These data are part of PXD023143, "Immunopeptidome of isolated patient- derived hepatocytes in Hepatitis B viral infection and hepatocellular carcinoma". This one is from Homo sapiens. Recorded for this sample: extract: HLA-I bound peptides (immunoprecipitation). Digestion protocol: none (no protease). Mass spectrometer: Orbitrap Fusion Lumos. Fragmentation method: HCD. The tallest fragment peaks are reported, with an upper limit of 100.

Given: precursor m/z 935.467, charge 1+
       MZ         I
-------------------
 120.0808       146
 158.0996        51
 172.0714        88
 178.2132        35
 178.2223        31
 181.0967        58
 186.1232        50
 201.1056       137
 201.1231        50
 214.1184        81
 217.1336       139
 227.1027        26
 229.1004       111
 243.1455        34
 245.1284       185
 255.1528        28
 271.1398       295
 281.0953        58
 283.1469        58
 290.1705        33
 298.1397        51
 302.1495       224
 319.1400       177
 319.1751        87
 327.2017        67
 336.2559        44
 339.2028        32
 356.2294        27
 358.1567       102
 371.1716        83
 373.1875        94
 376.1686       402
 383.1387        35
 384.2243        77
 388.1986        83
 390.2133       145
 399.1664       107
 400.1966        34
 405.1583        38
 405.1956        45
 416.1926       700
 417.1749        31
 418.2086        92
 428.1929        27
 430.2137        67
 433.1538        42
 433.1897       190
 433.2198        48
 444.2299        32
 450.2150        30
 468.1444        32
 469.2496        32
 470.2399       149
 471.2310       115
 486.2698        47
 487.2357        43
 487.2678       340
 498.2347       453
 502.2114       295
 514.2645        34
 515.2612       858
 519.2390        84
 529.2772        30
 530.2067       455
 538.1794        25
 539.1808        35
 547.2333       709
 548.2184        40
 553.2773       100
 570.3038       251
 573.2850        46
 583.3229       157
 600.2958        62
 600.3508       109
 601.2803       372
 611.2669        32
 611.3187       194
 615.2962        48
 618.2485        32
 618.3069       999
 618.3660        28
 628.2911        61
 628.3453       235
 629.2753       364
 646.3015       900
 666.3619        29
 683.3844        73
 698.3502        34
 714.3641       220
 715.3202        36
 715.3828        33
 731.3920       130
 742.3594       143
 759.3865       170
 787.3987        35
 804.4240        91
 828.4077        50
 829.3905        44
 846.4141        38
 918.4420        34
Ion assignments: 120.0808: imm F, 201.1056: a2, 229.1004: b2, 271.1398: int GNV, 290.1705: y3, 302.1495: int PFG, 319.1400: int FGN, 327.2017: int NVI, 376.1686: b3, 384.2243: int GNVI, 405.1956: a4, 416.1926: int PFGN, 418.2086: int FGNV, 433.1897: b4, 515.2612: int PFGNV, 519.2390: a5, 530.2067: b5-NH3, 547.2333: b5, 618.3069: a6, 628.2911: b6-H2O, 628.3453: int PFGNVI, 629.2753: b6-NH3, 646.3015: b6, 731.3920: a7, 742.3594: b7-NH3, 759.3865: b7, 787.3987: y8-NH3, 804.4240: y8, 828.4077: b8-H2O, 829.3905: b8-NH3, 846.4141: b8, 918.4420: precursor-NH3
Top candidate: MPFGNVISA
P(correct): 0.99
Backbone bonds with an ion: 8 of 8 | From protein: CUGBP Elav-like family member 2 (CELF2, O95319) | Residues: 444-452 | Protein's organism: Homo sapiens | Neutral mass: 934.460 Da | Residues the ladder does not order: none